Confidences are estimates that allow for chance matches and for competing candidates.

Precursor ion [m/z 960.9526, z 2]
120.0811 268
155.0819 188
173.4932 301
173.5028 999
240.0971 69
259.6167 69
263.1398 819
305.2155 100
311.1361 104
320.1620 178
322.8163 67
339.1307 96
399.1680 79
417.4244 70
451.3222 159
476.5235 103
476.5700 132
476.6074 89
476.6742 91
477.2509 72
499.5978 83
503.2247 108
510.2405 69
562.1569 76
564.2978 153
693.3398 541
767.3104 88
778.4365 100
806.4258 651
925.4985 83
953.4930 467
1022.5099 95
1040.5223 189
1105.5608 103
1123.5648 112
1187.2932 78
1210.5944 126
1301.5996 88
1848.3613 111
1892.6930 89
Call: [+304.2071]-GSDELFSTC[+57.0215]VSNGPF [confident, 99%]
PTMs: a TMTpro tag on the N-terminus and carbamidomethylation on C9 | Calculated monoisotopic mass: 1919.8896 Da | Intensity explained: 54% | Protein: Polypyrimidine tract-binding protein 1 (Ptbp1, P17225) | Location: 15-29 | Measured neutral mass: 1919.891 Da | Cleavage: one end was not made by the enzyme
Peak annotations: 263.1398: y2, 320.1620: y3, 564.2978: b3, 693.3398: b4, 806.4258: b5, 953.4930: b6, 1040.5223: b7, 1301.5996: b9, 503.2247: y5-H2O, 1022.5099: b7-H2O, 1123.5648: b8-H2O, 925.4985: a6, 155.0819: GP internal, 120.0811: immonium F, 305.2155: intact tag

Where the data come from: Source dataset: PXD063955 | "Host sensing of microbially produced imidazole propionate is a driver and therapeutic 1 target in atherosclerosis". Sample origin: Mus musculus. Digestion: trypsin. Instrument: Orbitrap Fusion; fragmentation: HCD.